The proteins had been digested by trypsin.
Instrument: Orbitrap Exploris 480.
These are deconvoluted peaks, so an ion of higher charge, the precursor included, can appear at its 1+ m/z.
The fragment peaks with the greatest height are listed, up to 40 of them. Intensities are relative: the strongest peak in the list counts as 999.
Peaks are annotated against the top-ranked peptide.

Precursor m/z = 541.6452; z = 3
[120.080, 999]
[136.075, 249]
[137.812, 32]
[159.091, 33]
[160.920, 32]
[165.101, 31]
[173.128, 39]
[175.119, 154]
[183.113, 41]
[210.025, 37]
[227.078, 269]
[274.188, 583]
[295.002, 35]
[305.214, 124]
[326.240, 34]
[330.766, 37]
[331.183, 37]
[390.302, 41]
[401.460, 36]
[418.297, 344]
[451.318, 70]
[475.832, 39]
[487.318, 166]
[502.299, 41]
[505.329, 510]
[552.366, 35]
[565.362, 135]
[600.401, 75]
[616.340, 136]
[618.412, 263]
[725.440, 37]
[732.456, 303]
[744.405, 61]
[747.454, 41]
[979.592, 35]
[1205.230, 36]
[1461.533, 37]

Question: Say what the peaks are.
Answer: 175.119: y1; 274.188: y2; 502.299: y4; 616.340: y5; 744.405: y6; 418.297: b1; 505.329: b2; 618.412: b3; 732.456: b4; 487.318: b2-H2O; 600.401: b3-H2O; 390.302: a1; 120.080: F immonium; 305.214: cleaved tag

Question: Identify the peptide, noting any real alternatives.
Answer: [+304.2071]-LSLNFQNIDVR
P(correct): 0.99

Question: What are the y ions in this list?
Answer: y1, y2, y4, y5 and y6.

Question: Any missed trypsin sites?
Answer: No missed sites.

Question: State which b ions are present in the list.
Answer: b1, b2, b3 and b4.